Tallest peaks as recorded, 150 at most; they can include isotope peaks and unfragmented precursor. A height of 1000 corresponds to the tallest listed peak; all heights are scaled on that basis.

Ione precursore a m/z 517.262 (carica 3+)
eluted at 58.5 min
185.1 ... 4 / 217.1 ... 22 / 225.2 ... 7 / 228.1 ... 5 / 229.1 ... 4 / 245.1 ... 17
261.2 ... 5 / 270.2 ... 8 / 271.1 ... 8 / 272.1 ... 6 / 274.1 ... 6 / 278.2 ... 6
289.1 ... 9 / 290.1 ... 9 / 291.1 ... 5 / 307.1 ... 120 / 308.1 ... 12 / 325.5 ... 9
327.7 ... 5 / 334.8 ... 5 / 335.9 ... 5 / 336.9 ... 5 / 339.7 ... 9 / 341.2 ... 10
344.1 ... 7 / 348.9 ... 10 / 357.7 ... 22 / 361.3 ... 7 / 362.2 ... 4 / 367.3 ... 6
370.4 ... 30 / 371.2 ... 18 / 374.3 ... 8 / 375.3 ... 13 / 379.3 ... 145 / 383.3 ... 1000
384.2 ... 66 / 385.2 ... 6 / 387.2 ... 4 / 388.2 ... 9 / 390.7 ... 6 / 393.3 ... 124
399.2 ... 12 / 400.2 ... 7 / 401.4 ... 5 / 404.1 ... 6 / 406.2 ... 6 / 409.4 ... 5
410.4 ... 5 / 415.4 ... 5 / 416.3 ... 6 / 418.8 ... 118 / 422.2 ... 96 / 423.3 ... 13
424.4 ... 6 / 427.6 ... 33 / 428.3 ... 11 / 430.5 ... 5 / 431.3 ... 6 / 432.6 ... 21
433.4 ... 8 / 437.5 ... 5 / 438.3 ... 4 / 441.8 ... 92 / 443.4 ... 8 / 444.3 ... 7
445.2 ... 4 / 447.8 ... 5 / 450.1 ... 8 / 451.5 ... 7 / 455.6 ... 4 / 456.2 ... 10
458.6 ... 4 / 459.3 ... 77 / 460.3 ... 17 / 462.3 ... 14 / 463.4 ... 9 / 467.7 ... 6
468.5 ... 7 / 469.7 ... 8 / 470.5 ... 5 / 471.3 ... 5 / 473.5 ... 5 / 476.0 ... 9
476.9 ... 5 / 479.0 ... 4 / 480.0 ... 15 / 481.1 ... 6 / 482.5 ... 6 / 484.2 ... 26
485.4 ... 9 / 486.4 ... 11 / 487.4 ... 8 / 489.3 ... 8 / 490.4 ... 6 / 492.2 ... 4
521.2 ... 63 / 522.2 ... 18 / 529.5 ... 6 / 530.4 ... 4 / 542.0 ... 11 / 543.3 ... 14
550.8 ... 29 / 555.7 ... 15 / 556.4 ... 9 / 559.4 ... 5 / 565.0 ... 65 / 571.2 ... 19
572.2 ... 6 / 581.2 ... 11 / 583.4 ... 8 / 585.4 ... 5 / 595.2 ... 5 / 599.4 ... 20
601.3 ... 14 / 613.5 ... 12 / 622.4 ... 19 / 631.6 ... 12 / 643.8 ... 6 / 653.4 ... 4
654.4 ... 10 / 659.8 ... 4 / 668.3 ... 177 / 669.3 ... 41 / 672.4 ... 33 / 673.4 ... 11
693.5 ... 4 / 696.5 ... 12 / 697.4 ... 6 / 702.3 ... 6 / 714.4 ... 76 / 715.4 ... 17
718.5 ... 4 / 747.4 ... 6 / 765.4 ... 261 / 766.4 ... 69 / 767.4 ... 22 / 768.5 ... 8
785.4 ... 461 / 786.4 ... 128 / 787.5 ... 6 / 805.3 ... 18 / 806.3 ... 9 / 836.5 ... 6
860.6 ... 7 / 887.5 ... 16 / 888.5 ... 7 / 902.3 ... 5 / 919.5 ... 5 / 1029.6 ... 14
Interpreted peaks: y2 = 307.1, y3 = 422.2, y4 = 521.2, y5 = 668.3, y6 = 765.4, y6^2 = 383.3, y7^2 = 418.8, b5 = 599.4, b6 = 714.4, b6^2 = 357.7, b7 = 785.4, b7^2 = 393.3, b8^2 = 441.8, b10^2 = 565.0, y3 M+1 = 423.3, y4 M+1 = 522.2, y5 M+1 = 669.3, b6 M+1 = 715.4, y6 M+1 = 766.4, b7 M+1 = 786.4
Candidate: LREISDAPFVDC[Carbamidomethyl]K
Estimated probability: 0.99
PTMs: carbamidomethylation on C12 | Intensity explained: 67% | Bond coverage: 7 of 12 | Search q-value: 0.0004 | Source protein: Elongation factor Ts (tsf, Q601Z2) | Residues: 13-25 | Taxon: Mesomycoplasma hyopneumoniae | Measured neutral mass: 1548.764 Da

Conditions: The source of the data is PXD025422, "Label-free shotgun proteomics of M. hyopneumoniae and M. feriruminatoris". Species in the dataset: Mesomycoplasma hyopneumoniae 232 and Mycoplasma feriruminatoris. Conditions of this sample: strain: 232; material: cells; medium: Hayflick medium without glucose with 0.5% sodium pyruvate; time: 48 h growth. Peptides were produced with trypsin as the protease. Instrument: LTQ Orbitrap Velos, CID. Low-resolution MS/MS; allow 0.5 m/z on fragment masses.